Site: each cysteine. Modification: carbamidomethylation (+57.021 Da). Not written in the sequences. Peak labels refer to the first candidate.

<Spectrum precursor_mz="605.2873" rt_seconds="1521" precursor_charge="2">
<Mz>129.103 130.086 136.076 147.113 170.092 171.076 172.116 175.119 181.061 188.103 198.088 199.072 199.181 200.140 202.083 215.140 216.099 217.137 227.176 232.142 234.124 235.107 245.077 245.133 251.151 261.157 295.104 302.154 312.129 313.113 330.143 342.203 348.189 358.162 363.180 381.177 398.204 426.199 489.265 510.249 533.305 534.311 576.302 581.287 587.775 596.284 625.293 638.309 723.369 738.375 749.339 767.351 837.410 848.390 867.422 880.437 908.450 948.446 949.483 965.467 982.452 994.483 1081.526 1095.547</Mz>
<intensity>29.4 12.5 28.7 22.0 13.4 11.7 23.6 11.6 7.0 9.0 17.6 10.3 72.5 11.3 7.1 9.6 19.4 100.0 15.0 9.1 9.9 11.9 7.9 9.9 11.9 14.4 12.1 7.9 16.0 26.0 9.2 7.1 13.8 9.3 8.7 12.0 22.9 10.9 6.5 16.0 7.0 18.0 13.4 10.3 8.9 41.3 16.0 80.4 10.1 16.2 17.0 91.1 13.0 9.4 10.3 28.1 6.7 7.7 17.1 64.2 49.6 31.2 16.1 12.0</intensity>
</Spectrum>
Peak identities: 175.119: y1, 188.103: a2, 198.088: b2-H2O, 199.072: b2-NH3, 216.099: b2, 232.142: y2, 312.129: b3-H2O, 313.113: b3-NH3, 330.143: b3, 363.180: y3, 426.199: b4-NH3, 510.249: y4, 581.287: y5, 596.284: precursor-H2O 2+, 638.309: y6, 749.339: y7-H2O, 767.351: y7, 880.437: y8, 994.483: y9, 1081.526: y10
Likeliest peptide: QSNIEGAFMGR
Estimated probability: 99%
Runners-up: -
Mods: none
Calculated monoisotopic mass: 1208.5608 Da
Precursor mass error: -0.6 ppm
Intensity explained: 37%
Backbone bonds with an ion: 10 of 10
Measured neutral mass: 1208.560 Da
Order not shown by the fragments: none
Probably co-isolated: LLDELNYSNK (2+), giving 147.113: y1, 227.176: b2, 261.157: y2, 342.203: b3, 348.189: y3, 625.293: y5, 738.375: y6, 867.422: y7, 982.452: y8

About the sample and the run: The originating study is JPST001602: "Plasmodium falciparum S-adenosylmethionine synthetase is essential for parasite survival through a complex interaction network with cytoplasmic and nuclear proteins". Recorded for this sample: organism: Plasmodium falciparum; strain: NF54; extract: streptavidin pull-down of biotinylated proteins; method: nanoLC-MS/MS Orbitrap Exploris 480 DDA positive mode. Proteins were digested with trypsin. Fragmentation technique: HCD.